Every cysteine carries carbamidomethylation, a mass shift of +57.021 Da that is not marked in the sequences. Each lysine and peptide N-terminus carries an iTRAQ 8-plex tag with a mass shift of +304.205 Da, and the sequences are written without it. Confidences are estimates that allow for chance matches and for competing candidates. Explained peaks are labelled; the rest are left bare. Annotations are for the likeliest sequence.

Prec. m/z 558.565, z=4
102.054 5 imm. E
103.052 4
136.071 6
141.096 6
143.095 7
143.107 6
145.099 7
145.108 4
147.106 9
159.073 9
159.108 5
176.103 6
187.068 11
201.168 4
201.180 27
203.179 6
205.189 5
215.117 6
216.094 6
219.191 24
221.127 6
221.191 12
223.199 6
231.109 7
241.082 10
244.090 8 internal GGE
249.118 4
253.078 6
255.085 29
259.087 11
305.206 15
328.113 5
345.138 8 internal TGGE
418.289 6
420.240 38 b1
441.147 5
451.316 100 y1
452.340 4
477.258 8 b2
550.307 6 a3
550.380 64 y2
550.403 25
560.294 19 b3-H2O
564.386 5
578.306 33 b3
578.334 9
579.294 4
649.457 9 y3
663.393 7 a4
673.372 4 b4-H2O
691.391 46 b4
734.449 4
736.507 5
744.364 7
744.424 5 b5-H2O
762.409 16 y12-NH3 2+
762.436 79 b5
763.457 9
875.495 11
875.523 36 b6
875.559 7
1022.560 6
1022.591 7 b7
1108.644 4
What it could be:
  N[Deamidated]GTLAIFTGGEESVVK (very high)
Molecular formula: C85[13C]14H163N23[15N]2O32
Theoretical neutral mass: 2230.2306 Da
Explained intensity: 56%
Backbone bonds with an ion: 10 of 15
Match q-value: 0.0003
From protein: 3-hydroxyisobutyrate dehydrogenase-like 1, mitochondrial (Ahy_A03g014502, A0A445DY80)
Observed mass: 2230.231 Da
Stretches of unproven order: T8-S13

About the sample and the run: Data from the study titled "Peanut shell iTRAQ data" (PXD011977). Sample source (organism): Arachis hypogaea. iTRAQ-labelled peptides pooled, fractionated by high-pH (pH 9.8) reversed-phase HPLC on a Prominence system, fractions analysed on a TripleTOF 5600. The sample: run type: fraction series; material: shell; extract: high-pH reversed-phase peptide fraction; itraq channels: mixed treatment conditions. Cleavage enzyme: trypsin. The mass spectrometer used for acquisition was TripleTOF 5600.